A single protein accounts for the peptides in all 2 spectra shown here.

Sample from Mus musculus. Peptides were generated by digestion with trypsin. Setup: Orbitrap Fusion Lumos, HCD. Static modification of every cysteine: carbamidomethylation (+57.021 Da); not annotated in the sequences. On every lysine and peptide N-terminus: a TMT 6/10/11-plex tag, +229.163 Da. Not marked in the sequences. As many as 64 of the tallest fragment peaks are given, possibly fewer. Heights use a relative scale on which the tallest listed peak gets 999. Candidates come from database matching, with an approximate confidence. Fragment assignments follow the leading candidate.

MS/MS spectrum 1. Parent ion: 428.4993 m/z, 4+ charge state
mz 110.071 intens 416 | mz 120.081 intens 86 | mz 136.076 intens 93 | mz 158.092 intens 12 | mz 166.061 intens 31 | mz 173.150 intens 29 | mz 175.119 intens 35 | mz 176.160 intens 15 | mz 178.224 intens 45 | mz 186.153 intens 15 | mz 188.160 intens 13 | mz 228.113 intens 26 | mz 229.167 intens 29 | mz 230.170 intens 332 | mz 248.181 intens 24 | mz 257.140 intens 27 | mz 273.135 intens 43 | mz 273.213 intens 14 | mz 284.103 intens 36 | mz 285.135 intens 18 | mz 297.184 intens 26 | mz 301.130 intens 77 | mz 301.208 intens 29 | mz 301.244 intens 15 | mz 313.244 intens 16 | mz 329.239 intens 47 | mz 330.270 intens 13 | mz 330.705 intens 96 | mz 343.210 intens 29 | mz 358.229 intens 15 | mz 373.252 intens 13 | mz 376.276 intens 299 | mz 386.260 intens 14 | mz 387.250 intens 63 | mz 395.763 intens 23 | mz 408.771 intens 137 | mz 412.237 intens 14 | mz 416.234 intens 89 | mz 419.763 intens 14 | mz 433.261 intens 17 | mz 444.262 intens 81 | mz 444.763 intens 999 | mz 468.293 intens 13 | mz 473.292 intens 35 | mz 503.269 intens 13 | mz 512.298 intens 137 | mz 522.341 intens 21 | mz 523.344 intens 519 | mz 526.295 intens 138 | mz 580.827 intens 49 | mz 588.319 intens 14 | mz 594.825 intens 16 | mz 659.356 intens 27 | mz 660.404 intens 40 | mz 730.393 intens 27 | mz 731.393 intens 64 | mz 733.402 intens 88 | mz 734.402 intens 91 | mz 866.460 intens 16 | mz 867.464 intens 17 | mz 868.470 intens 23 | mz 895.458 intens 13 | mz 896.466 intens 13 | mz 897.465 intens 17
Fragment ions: 110.071 -> H immonium | 120.081 -> F immonium | 136.076 -> Y immonium | 230.170 -> tag ion | 257.140 -> internal HF-CO | 273.135 -> internal YH-CO | 273.213 -> a1 | 285.135 -> internal HF | 301.130 -> internal YH | 301.208 -> b1 | 330.705 -> y3++ | 376.276 -> y1 | 387.250 -> b3++ | 412.237 -> y4++ | 416.234 -> b2 | 444.763 -> b4++ | 473.292 -> internal DK | 523.344 -> y2 | 526.295 -> b5++ | 588.319 -> internal DKD | 594.825 -> b6++ | 659.356 -> b7-H2O++ | 660.404 -> y3
Candidate: ADKDYHFK
Confidence: 99%
Also possible: none in contention

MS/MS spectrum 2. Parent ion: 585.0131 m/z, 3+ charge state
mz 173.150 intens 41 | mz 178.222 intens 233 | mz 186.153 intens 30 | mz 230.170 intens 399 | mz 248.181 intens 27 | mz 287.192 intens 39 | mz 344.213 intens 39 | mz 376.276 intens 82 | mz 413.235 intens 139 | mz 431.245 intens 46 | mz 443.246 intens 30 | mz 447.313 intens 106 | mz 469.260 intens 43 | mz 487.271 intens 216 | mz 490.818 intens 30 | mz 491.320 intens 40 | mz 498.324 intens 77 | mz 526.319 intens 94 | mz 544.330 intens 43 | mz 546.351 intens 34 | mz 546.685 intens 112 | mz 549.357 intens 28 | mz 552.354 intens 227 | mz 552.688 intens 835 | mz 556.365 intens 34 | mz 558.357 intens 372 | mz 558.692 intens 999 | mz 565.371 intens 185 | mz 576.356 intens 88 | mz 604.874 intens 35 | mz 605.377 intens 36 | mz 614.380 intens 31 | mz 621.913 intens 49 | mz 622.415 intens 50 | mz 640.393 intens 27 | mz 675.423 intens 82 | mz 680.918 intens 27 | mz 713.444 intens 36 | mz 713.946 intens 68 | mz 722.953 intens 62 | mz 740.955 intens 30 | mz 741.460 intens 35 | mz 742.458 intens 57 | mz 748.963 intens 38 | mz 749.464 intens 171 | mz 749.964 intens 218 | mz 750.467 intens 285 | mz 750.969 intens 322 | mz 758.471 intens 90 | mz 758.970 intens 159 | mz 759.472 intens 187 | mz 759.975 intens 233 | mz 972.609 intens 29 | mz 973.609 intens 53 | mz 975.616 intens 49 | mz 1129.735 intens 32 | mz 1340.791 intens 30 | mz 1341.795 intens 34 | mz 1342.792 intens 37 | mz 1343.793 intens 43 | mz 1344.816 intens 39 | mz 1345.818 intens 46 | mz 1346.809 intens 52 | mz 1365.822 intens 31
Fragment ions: 230.170 -> tag ion | 287.192 -> b1 | 344.213 -> b2 | 376.276 -> y1 | 413.235 -> b3-H3PO4 | 447.313 -> y2 | 490.818 -> b6-H3PO4++ | 526.319 -> b4-H3PO4 | 552.354 -> parent-H3PO4+++ | 556.365 -> y6-H2O++ | 565.371 -> y6++ | 576.356 -> y3 | 604.874 -> b8-H3PO4++ | 605.377 -> b8-H3PO4++ 13C | 621.913 -> y7++ | 622.415 -> y7++ 13C | 640.393 -> b9-H3PO4++ | 675.423 -> y4 | 1129.735 -> y6
Candidate: GGS[+79.9663]LPKVEAK
Confidence: 99%
Also possible: none in contention

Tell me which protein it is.
Nucleophosmin (Npm1, Q61937).

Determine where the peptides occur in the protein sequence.
ADKDYHFK (25-32), GGSLPKVEAK (256-265).

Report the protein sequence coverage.
The sequence coverage is 18 of 292 residues, equal to 6%.